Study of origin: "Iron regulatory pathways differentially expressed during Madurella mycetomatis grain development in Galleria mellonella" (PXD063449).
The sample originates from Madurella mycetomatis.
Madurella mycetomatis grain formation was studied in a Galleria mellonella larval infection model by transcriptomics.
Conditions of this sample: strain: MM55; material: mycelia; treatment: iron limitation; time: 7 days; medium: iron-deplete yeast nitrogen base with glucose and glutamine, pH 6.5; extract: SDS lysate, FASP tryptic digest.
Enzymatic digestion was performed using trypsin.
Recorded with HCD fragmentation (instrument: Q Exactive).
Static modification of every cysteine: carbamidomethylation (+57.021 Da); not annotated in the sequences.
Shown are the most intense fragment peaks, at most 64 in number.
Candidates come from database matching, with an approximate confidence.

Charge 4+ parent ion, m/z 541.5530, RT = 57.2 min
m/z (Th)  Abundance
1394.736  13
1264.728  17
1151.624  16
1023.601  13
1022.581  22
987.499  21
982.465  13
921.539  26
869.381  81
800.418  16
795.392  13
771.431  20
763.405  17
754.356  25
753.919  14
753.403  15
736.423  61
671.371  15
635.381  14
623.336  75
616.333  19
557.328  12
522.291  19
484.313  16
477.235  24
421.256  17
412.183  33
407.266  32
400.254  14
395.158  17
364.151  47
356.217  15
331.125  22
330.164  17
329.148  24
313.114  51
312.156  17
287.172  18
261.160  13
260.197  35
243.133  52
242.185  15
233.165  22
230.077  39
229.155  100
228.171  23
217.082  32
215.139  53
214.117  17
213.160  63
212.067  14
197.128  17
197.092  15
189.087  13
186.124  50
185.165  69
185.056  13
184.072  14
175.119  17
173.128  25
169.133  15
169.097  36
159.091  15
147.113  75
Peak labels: y1 147.113, a2 186.124, b2-17 197.092, b2 214.117, y2-18 242.185, y2 260.197, TGK internal 287.172, ITD-18 internal 312.156, NDT-18 internal 313.114, b3 329.148, ITD internal 330.164, NDT internal 331.125, IEL internal 356.217, TDF internal 364.151, TGKI internal 400.254, y3 407.266, b4-18 412.183, ITDF internal 477.235, KIEL internal 484.313, y4 522.291, y5 623.336, y6 736.423, b7-17 753.403, y13^2 753.919, y8 921.539, y9 1022.581, y10 1151.624, y11 1264.728
Putative peptide: VNDTVKIELETGKITDFIK - near certain
Modified residues: none | Formula: C97H163N23O32 | Calculated mass: 2162.1835 Da | Bond coverage: 13 of 18 | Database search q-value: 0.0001 | Source protein: 40S ribosomal protein S4 (MMYC01_200788, A0A175WHN2) | Location: 156-174 | Neutral mass: 2162.183 Da